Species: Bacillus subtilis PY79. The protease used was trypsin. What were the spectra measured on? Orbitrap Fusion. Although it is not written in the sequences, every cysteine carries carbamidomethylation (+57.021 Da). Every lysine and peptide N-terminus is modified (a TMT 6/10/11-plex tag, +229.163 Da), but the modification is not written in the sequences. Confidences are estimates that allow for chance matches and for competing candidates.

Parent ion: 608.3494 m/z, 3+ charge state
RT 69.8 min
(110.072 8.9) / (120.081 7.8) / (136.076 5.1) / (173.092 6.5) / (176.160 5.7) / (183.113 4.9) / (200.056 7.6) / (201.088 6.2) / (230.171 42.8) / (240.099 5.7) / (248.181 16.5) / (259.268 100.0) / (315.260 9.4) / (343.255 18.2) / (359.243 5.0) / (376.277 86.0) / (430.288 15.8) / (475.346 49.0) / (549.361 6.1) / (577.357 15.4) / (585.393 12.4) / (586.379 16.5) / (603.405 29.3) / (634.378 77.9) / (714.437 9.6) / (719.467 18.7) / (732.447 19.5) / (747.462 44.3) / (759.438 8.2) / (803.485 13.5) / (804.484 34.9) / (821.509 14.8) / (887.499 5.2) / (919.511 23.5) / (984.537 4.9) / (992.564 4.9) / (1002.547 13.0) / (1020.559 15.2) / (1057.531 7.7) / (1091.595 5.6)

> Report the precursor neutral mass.
1822.026 Da [(m/z − 1.00728) × 3].

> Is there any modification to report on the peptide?
Yes, this peptide carries deamidation on N7.

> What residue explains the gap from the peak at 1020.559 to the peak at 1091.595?
The residue mass of alanine (A) is 71.037, which matches the gap of 71.036.

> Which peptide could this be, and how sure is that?
ISFGLGN[+0.9840]TAEQVK, 99%

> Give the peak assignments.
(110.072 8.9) ? / (120.081 7.8) imm. F / (136.076 5.1) ? / (173.092 6.5) int TA / (176.160 5.7) ? / (183.113 4.9) ? / (200.056 7.6) ? / (201.088 6.2) int AE / (230.171 42.8) intact tag / (240.099 5.7) ? / (248.181 16.5) ? / (259.268 100.0) ? / (315.260 9.4) a(1) / (343.255 18.2) b(1) / (359.243 5.0) ? / (376.277 86.0) y(1) / (430.288 15.8) b(2) / (475.346 49.0) y(2) / (549.361 6.1) a(3) / (577.357 15.4) b(3) / (585.393 12.4) y(3)-H2O / (586.379 16.5) y(3)-NH3 / (603.405 29.3) y(3) / (634.378 77.9) b(4) / (714.437 9.6) y(4)-H2O / (719.467 18.7) a(5) / (732.447 19.5) y(4) / (747.462 44.3) b(5) / (759.438 8.2) ? / (803.485 13.5) y(5) / (804.484 34.9) b(6) / (821.509 14.8) ? / (887.499 5.2) y(6)-NH3 / (919.511 23.5) b(7) / (984.537 4.9) ? / (992.564 4.9) a(8) / (1002.547 13.0) b(8)-H2O / (1020.559 15.2) b(8) / (1057.531 7.7) ? / (1091.595 5.6) b(9)